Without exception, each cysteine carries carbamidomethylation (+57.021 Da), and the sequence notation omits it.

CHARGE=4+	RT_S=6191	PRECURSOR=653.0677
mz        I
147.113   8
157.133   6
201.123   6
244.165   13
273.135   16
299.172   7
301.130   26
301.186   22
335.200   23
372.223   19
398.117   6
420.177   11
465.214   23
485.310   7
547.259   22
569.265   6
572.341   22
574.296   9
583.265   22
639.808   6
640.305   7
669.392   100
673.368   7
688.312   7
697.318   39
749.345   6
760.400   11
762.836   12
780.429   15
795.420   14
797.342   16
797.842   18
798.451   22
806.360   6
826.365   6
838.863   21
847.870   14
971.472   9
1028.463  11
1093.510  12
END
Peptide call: HYHFNDTLHLDMSTVEPSLAGPK
Estimated confidence: near certain
Mods: none
Elemental formula: C116H173N31O36S
Mass error: +1.4 ppm
Share of listed intensity explained: 74%
Bond coverage: 14 of 22
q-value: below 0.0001
Source protein: Aconitate hydratase (B9G79_03475, A0A1Z3N5E4)
Residues: 357-379
Species: Bdellovibrio bacteriovorus
Precursor neutral mass: 2608.242 Da
Stretches of unproven order: H1-Y2, H3-L8, T14-E16
Marked peaks: [(147.113, "y1"), (244.165, "y2"), (301.186, "y3"), (372.223, "y4"), (485.310, "y5"), (572.341, "y6"), (669.392, "y7"), (335.200, "y7²⁺"), (301.130, "b2"), (1028.463, "b8"), (583.265, "b9²⁺"), (639.808, "b10²⁺"), (697.318, "b11²⁺"), (465.214, "b11³⁺"), (762.836, "b12²⁺"), (806.360, "b13²⁺"), (780.429, "y8-H2O"), (420.177, "b3-H2O"), (688.312, "b11-H2O²⁺"), (797.342, "b13-H2O²⁺"), (797.842, "b13-NH3²⁺"), (847.870, "b14-H2O²⁺"), (273.135, "a2"), (201.123, "int(TV)"), (640.305, "b10²⁺ M+1")]

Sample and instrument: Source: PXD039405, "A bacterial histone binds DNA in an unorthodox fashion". The sample: organism: Bdellovibrio bacteriovorus; material: cells; extract: whole cell extract; method: Q Exactive, HCD, 120 min gradient. Digested with trypsin. Fragmentation mode: HCD.